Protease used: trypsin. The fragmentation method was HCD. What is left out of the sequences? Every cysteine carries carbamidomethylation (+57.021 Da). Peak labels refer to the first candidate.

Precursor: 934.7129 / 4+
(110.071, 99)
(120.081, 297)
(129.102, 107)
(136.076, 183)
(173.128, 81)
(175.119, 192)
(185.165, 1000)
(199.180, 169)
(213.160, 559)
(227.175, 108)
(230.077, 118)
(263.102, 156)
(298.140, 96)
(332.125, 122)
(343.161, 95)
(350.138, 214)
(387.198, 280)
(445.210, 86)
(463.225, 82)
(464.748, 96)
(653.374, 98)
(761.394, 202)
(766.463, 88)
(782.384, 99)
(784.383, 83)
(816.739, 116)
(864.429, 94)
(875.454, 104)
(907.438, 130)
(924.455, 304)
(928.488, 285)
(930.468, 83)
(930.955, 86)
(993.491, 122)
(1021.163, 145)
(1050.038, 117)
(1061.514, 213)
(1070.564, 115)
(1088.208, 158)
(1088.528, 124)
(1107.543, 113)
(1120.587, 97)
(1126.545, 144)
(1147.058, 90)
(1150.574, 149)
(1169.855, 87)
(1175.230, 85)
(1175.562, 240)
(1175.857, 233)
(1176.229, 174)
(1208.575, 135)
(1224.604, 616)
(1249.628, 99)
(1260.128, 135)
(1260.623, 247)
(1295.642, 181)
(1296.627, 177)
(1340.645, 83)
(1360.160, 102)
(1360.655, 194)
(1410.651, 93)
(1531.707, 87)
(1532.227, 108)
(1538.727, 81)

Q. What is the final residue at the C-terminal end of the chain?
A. The residue is arginine (R).

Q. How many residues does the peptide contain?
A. Residue count: 32.

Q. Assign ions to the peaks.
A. 175.119 (y1 +R), 387.198 (y3 +PD), 761.394 (y6 +FQV), 924.455 (y7 +Y), 1061.514 (y8 +H), 1208.575 (y9 +F), 1410.651 (y11 +AM), 1538.727 (y12 +Q), 993.491 (y16++), 1050.038 (y17++ +I), 1107.543 (y18++ +D), 784.383 (y19+++ +H), 1224.604 (y20++ +P), 816.739 (y20+++), 1260.128 (y21++ +A), 1295.642 (y22++ +A), 1360.160 (y23++ +E), 1021.163 (y26+++ +DNL), 1175.230 (y30+++), 213.160 (b2 +IV), 907.438 (y7-NH3), 185.165 (a2), 930.468 (precursor-NH3++++), 230.077 (DN internal), 263.102 (FD internal), 332.125 (FDS-H2O internal), 343.161 (IDN internal), 350.138 (FDS internal), 110.071 (imm. H), 120.081 (imm. F), 136.076 (imm. Y), 1175.562 (y30+++ isotope), 1260.623 (y21++ isotope), 1360.655 (y23++ isotope)

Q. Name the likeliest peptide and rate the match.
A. IVFDSIDNLEAAPHDIGYVKQAMFHYFQVPDR
Chance of being right: 99%

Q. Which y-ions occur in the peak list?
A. y1, y3, y6, y7, y8, y9, y11, y12, y16, y17, y18, y19, y20, y21, y22, y23, y26 and y30.

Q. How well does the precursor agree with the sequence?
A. The computed m/z is 934.7121; the error is therefore +0.9 ppm.